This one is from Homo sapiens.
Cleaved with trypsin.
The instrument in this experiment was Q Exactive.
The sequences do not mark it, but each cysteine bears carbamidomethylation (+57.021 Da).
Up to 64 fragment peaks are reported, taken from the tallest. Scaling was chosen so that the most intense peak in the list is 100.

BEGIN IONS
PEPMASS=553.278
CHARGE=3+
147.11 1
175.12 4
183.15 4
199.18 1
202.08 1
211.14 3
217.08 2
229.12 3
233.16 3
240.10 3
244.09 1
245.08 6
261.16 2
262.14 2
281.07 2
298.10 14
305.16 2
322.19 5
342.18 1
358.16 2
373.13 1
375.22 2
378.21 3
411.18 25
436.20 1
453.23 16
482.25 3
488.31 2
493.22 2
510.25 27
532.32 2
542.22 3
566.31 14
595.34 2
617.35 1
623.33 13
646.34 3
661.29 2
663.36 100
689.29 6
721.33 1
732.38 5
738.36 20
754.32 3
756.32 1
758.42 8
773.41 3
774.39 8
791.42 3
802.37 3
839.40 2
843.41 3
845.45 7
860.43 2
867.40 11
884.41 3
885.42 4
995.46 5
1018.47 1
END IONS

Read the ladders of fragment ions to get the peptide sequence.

The precursor's neutral mass is 1656.812 Da, given m/z 553.278 and charge 3+.

Reading from the C-terminal end, the y series starts at water plus a proton (19.018):
y1 175.12: +156.10 = R
y2 322.19: +147.07 = F
y3 453.23: +131.04 = M
y4 566.31: +113.08 = L/I
y5 663.36: +97.05 = P
y6 791.42: +128.06 = Q
MH+ - last y ion: 866.40 = residues not identified by this step

Reading from the N-terminal end, the b series starts at a proton (1.007):
b2 298.10: +297.09 = a gap that could be C(+57.02) + H
b3 411.18: +113.08 = L/I
b4 510.25: +99.07 = V
b5 623.33: +113.08 = L/I
b6 738.36: +115.03 = D
b7 867.40: +129.04 = E
b8 995.46: +128.06 = Q

That gives {297.09}LVLDEQPLMFR; these steps do not settle the rest. Any L could be I.

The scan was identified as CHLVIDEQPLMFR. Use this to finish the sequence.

The gap of 297.09 is C(cam)H, calculated 297.090.
Peptide mass: 1656.812 Da (calculated).

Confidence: 99%
Peak labels:
175.12 → y_1
183.15 → internal-PL-CO
211.14 → internal-PL
217.08 → internal-DE-CO
229.12 → internal-ID
245.08 → internal-DE
298.10 → b_2
305.16 → y_2-NH3
322.19 → y_2
342.18 → internal-PLM
358.16 → internal-IDE
373.13 → internal-DEQ
411.18 → b_3
436.20 → y_3-NH3
453.23 → y_3
482.25 → a_4
510.25 → b_4
566.31 → y_4
595.34 → a_5
623.33 → b_5
646.34 → y_5-NH3
663.36 → y_5
738.36 → b_6
774.39 → y_6-NH3
791.42 → y_6
839.40 → a_7
867.40 → b_7
995.46 → b_8
1018.47 → y_8-NH3